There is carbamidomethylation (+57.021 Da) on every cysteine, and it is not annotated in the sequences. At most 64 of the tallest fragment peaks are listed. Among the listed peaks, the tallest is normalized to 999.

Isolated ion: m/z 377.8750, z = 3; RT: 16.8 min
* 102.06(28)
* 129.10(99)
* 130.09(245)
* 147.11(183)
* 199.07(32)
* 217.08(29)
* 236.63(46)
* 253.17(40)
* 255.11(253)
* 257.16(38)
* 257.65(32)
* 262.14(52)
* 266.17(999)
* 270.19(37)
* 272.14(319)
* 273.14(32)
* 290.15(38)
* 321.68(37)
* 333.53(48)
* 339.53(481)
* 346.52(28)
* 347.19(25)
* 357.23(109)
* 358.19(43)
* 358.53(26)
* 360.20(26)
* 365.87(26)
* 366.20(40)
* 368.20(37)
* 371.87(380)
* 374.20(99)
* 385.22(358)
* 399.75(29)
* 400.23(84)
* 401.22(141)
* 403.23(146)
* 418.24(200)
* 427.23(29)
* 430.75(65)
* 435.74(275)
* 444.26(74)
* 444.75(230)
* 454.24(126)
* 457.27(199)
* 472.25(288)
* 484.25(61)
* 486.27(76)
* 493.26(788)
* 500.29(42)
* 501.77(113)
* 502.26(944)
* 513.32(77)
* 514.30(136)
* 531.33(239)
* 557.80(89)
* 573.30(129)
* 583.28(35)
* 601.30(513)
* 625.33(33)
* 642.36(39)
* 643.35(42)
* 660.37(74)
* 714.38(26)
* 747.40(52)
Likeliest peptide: DRISELRDK
Match probability: 99%
Modified residues: none; Calculated mass: 1130.6044 Da; Order not fixed by the main ion series: none
Fragment assignments:
* 102.06(28) "imm(E)"
* 129.10(99) "y1-H2O"
* 130.09(245) "y1-NH3"
* 147.11(183) "y1"
* 199.07(32) "internal SE-H2O"
* 217.08(29) "internal SE"
* 236.63(46) "b4++"
* 253.17(40) "n/a"
* 255.11(253) "b2-NH3"
* 257.16(38) "y4-H2O++"
* 257.65(32) "y4-NH3++"
* 262.14(52) "y2"
* 266.17(999) "y4++"
* 270.19(37) "internal RI"
* 272.14(319) "b2"
* 273.14(32) "n/a"
* 290.15(38) "n/a"
* 321.68(37) "y5-H2O++"
* 333.53(48) "n/a"
* 339.53(481) "y8+++"
* 346.52(28) "n/a"
* 347.19(25) "n/a"
* 357.23(109) "a3"
* 358.19(43) "n/a"
* 358.53(26) "n/a"
* 360.20(26) "n/a"
* 365.87(26) "n/a"
* 366.20(40) "n/a"
* 368.20(37) "b3-NH3"
* 371.87(380) "prec-H2O+++"
* 374.20(99) "y6++"
* 385.22(358) "b3"
* 399.75(29) "n/a"
* 400.23(84) "y3-H2O"
* 401.22(141) "y3-NH3"
* 403.23(146) "n/a"
* 418.24(200) "y3"
* 427.23(29) "b7-NH3++"
* 430.75(65) "y7++"
* 435.74(275) "b7++"
* 444.26(74) "a4"
* 444.75(230) "n/a"
* 454.24(126) "b4-H2O"
* 457.27(199) "n/a"
* 472.25(288) "b4"
* 484.25(61) "b8-H2O++"
* 486.27(76) "internal RISE"
* 493.26(788) "b8++"
* 500.29(42) "y8-NH3++"
* 501.77(113) "n/a"
* 502.26(944) "n/a"
* 513.32(77) "y4-H2O"
* 514.30(136) "y4-NH3"
* 531.33(239) "y4"
* 557.80(89) "n/a"
* 573.30(129) "a5"
* 583.28(35) "b5-H2O"
* 601.30(513) "b5"
* 625.33(33) "n/a"
* 642.36(39) "y5-H2O"
* 643.35(42) "y5-NH3"
* 660.37(74) "y5"
* 714.38(26) "b6"
* 747.40(52) "y6"

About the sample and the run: Experimental condition: run type: standard. Fragmentation: HCD. Material: synthetic peptides.